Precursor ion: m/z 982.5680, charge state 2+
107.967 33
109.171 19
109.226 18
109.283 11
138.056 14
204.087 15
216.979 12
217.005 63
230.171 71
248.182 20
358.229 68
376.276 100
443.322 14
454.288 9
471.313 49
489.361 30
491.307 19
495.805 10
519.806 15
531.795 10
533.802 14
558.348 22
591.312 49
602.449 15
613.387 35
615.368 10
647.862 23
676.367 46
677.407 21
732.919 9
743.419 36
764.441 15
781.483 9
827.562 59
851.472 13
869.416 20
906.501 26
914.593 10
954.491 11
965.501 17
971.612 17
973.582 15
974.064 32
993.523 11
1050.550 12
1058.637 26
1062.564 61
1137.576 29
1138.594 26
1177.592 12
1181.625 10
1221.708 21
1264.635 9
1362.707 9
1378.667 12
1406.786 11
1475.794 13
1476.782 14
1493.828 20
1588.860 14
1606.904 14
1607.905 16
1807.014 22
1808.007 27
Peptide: (+229.16)-QISGQYSGSPQLLK(+229.16)
Reliability: confident
Competing matches: -
Formula: C82[13C]8H148N20[15N]2O26; Matched intensity: 52%; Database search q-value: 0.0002; Protein: Dedicator of cytokinesis 7 (Dock7, A0A8I6ACL2); Position in protein: 22-35; Protein's organism: Rattus norvegicus
Peak labels:
| m/z | ion |
|---|---|
| 376.276 | y1 +K(+229.16) |
| 489.361 | y2 +L |
| 602.449 | y3 +L |
| 827.562 | y5 +PQ |
| 914.593 | y6 +S |
| 971.612 | y7 +G |
| 1058.637 | y8 +S |
| 1221.708 | y9 +Y |
| 1406.786 | y11 +GQ |
| 1493.828 | y12 +S |
| 1606.904 | y13 +I |
| 358.229 | b1 +(+229.16)-Q |
| 471.313 | b2 +I |
| 558.348 | b3 +S |
| 615.368 | b4 +G |
| 743.419 | b5 +Q |
| 906.501 | b6 +Y |
| 993.523 | b7 +S |
| 1050.550 | b8 +G |
| 1137.576 | b9 +S |
| 1362.707 | b11 +PQ |
| 1475.794 | b12 +L |
| 1588.860 | b13 +L |
| 1476.782 | y12-NH3 |
| 454.288 | b2-NH3 |
| 443.322 | a2 |
| 974.064 | p-NH3 2+ |
| 230.171 | whole tag |
| 1607.905 | y13 isotope |

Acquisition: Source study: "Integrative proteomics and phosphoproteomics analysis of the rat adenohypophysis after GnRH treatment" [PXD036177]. The origin of the sample is Rattus norvegicus. Conditions of this sample: material: adenohypophysis; multiplexed conditions: negative control and GnRH (gonadorelin) treated. Proteins were cut into peptides with trypsin. Spectra were recorded on Q Exactive HF using HCD fragmentation.